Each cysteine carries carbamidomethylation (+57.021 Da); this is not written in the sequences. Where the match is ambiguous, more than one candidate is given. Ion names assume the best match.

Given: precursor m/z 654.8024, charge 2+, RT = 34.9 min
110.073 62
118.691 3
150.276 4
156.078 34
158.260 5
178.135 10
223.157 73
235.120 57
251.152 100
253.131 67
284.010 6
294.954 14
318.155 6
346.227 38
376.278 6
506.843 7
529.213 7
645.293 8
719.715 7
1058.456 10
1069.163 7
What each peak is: 251.152: b(2), 223.157: a(2), 253.131: y(2), 110.073: Imm-H, 235.120: y(2)-H2O, 346.227: b(3)-H2O, 156.078: y(1), 1058.456: y(9), 529.213: y(4)
Peptide call: HLLDDSVM[+15.9949]EPH
Est. probability: 90%
Close rivals: none
Calculated mass: 1307.5816 Da; Measured neutral mass: 1307.590 Da; Order not fixed by the main ion series: H1-L2, L3-V7, M8-E9

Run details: Species sampled: Homo sapiens. Fragmentation | HCD.